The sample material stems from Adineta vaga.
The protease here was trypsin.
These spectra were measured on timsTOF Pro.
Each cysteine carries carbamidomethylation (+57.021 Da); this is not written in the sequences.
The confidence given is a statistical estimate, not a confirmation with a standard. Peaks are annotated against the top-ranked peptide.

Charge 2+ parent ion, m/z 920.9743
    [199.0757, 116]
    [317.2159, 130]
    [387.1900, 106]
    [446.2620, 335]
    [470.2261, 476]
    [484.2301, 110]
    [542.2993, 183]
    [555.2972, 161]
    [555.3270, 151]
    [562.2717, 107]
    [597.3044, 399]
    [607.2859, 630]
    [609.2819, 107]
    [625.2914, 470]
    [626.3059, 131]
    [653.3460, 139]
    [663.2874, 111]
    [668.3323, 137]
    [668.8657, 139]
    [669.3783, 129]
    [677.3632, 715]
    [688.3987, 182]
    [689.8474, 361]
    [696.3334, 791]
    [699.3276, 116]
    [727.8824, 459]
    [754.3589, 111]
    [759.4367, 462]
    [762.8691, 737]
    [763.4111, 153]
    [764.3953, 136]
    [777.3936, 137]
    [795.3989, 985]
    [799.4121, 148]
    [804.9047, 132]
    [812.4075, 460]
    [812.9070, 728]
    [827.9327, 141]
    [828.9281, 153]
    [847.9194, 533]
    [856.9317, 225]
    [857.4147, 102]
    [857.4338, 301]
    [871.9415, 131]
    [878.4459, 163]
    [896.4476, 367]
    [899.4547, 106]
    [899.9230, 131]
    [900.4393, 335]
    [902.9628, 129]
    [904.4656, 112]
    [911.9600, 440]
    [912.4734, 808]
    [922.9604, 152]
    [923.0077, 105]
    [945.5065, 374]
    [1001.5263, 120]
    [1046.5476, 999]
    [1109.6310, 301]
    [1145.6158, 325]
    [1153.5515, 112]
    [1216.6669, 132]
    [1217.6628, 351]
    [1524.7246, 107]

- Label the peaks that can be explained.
  * 1046.5476 = y10
* 795.3989 = b8
* 912.4734 = prec-NH3(2+)
* 696.3334 = b7
* 762.8691 = b15(2+)
* 812.9070 = b16(2+) isotope
* 677.3632 = y13(2+)
* 607.2859 = b6-H2O
* 847.9194 = b17(2+)
* 470.2261 = b5-H2O
* 625.2914 = b6
* 759.4367 = y7
* 812.4075 = b16(2+)
* 727.8824 = y14(2+)
* 911.9600 = prec-H2O(2+)
* 597.3044 = a6
* 945.5065 = y9
* 896.4476 = b9
* 446.2620 = y4
* 1145.6158 = y11
* 688.3987 = y6
* 878.4459 = b9-H2O
* 763.4111 = y15(2+)
* 827.9327 = y16(2+)
* 668.3323 = a7
* 777.3936 = b8-H2O
* 1216.6669 = y12
* 317.2159 = y3
* 1153.5515 = b12
* 754.3589 = b15-NH3(2+)
* 1524.7246 = b15
* 387.1900 = b4

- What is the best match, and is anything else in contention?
  VSEATHAVTGEANKEVAK
How sure: 0.99
Competing matches: none in contention

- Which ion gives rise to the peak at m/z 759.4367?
  The peak at m/z 759.4367 is assigned to y7, which represents the last 7 residues (ANKEVAK), charge 1+.

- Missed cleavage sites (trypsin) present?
  1; cleavage was missed after K14.

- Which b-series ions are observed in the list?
  b4, b6, b7, b8, b9, b12, b15, b16 and b17.

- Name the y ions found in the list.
  y3, y4, y6, y7, y9, y10, y11, y12, y13, y14, y15 and y16.